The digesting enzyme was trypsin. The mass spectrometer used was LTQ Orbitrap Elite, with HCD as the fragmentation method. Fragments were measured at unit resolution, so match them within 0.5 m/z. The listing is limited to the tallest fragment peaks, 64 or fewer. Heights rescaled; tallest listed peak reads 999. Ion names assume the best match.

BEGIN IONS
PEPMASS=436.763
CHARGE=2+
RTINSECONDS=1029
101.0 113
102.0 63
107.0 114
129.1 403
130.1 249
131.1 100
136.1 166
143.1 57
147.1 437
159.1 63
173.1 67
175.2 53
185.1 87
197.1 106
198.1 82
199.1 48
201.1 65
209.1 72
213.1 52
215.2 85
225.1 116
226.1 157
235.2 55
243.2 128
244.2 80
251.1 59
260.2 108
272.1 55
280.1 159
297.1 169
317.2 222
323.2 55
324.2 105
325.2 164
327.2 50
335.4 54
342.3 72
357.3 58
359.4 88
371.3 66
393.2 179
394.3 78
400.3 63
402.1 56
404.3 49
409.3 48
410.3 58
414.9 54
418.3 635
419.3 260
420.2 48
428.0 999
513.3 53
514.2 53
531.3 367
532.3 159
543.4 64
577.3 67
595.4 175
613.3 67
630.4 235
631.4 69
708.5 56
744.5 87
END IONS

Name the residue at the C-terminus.
Lysine, symbol K.

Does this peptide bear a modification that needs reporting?
None to report.

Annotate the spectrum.
y1 (147.1) | y2 (260.2) | y3 (317.2) | y4 (418.3) | y5 (531.3) | y6 (630.4) | y7 (744.5) | b2 (243.2) | b3 (342.3) | b6 (613.3) | y1-18 (129.1) | y4-18 (400.3) | y5-18 (513.3) | b2-18 (225.1) | b2-17 (226.1) | b3-18 (324.2) | b3-17 (325.2) | b6-18 (595.4) | b7-18 (708.5) | a1 (101.0) | a2 (215.2) | parent-18^2+ (428.0) | y5 iso1 (532.3) | y6 iso1 (631.4)

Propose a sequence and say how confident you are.
QNVITGIK (99%)

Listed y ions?
y1, y2, y3, y4, y5, y6 and y7.

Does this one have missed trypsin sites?
No site was missed.